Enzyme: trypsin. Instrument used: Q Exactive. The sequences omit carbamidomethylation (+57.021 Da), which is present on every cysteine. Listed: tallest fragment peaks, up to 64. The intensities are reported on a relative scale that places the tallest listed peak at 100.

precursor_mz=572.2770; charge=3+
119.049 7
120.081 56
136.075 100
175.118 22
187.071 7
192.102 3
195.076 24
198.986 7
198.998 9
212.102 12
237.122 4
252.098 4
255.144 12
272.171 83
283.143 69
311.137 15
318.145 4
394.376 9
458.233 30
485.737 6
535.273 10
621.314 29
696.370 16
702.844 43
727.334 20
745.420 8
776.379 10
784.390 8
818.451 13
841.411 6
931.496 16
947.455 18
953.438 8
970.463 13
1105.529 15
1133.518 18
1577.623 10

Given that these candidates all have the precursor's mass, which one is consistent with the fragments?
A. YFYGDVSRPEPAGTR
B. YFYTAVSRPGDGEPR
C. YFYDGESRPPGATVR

Result: B, YFYTAVSRPGDGEPR. The number of matched b and y ions is 5 for A, 11 for B and 5 for C.

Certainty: 99%
Fragment matches:
mz,ion
175.118,y(1)
272.171,y(2)
458.233,y(4)
727.334,y(7)
970.463,y(9)
485.737,y(9)++
535.273,y(10)++
621.314,y(12)++
702.844,y(13)++
776.379,y(14)++
311.137,b(2)
255.144,y(2)-NH3
953.438,y(9)-NH3
283.143,a(2)
187.071,GE internal
120.081,Imm-F
136.075,Imm-Y